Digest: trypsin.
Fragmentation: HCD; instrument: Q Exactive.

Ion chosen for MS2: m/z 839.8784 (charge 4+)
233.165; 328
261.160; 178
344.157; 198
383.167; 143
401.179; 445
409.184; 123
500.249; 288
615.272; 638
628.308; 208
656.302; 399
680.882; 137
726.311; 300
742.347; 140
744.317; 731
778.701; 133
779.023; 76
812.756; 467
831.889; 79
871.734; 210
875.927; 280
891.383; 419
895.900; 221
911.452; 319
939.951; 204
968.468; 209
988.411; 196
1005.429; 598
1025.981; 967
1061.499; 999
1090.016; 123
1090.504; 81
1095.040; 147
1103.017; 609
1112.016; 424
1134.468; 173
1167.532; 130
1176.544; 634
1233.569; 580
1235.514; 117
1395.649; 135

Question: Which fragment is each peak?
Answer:
344.157	y3 +HST
401.179	y4 +G
500.249	y5 +V
615.272	y6 +D
744.317	y7 +E
891.383	y8 +F
1005.429	y9 +N
1134.468	y10 +E
1235.514	y11 +T
261.160	b2 +FL
656.302	b5 +EEH
875.927	b15²⁺
911.452	b16²⁺ +A
939.951	b17²⁺ +G
968.468	b18²⁺ +G
1025.981	b19²⁺ +D
1061.499	b20²⁺ +A
1112.016	b21²⁺ +T
1176.544	b22²⁺ +E
1233.569	b23²⁺ +N
871.734	b24³⁺ +F
383.167	y4-H2O
726.311	y7-H2O
988.411	y9-NH3
1103.017	b21-H2O²⁺
1167.532	b22-H2O²⁺
233.165	a2
628.308	a5
409.184	DVGH internal

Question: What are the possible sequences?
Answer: FLEEHPGGEEVLREQAGGDATENFEDVGHST
P(correct): 0.99

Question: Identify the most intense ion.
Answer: The m/z 1061.499 peak is b20²⁺, meaning the first 20 residues (FLEEHPGGEEVLREQAGGDA), charge 2+.

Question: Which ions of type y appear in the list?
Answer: y3, y4, y5, y6, y7, y8, y9, y10 and y11.

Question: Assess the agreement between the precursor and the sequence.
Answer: Since the calculated m/z is 839.8789, the error works out to -0.6 ppm.